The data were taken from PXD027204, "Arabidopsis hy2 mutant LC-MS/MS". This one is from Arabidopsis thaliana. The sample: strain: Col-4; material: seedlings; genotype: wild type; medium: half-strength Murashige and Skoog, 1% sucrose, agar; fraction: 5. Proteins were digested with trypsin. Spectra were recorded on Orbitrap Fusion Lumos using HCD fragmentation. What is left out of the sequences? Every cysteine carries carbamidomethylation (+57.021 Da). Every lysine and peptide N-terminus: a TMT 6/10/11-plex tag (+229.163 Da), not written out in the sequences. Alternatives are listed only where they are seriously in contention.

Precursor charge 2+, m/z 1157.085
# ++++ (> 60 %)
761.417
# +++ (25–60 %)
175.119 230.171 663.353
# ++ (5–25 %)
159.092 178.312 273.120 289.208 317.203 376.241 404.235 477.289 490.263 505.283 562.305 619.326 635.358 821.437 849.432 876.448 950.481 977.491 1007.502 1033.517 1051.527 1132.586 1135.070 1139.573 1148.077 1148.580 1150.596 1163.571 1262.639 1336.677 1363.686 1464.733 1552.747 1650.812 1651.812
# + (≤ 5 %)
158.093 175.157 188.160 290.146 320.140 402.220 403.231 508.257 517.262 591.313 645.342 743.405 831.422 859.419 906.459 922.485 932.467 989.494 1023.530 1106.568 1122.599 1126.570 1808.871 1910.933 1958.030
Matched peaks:
158.093  y1-NH3
159.092  immonium W
175.119  y1
230.171  tag ion
273.120  y2-NH3
289.208  a1
290.146  y2
317.203  b1
376.241  a2
403.231  y3
404.235  b2
477.289  a3
490.263  y4
505.283  b3
562.305  b4
591.313  y5
635.358  a5
645.342  b5-H2O
663.353  b5
743.405  y7-H2O
761.417  y7
821.437  a6
831.422  b6-H2O
849.432  b6
859.419  y8-NH3
876.448  y8
922.485  a7
932.467  b7-H2O
950.481  b7
977.491  y9
1023.530  a8
1033.517  b8-H2O
1051.527  b8
1122.599  a9
1132.586  b9-H2O
1148.077  parent-H2O²⁺
1148.580  parent-NH3²⁺
1150.596  b9
1163.571  y10
1262.639  y11
1336.677  b10
1363.686  y12
1464.733  y13
1552.747  b12
1650.812  y14
1651.812  y14 iso1
1808.871  y16
1910.933  b16
Putative peptide: SSTGTWTTVWTDGLTSLDR [0.99]
PTMs: only the fixed ones; Intensity explained: 88%; Backbone bonds with an ion: 17 of 18; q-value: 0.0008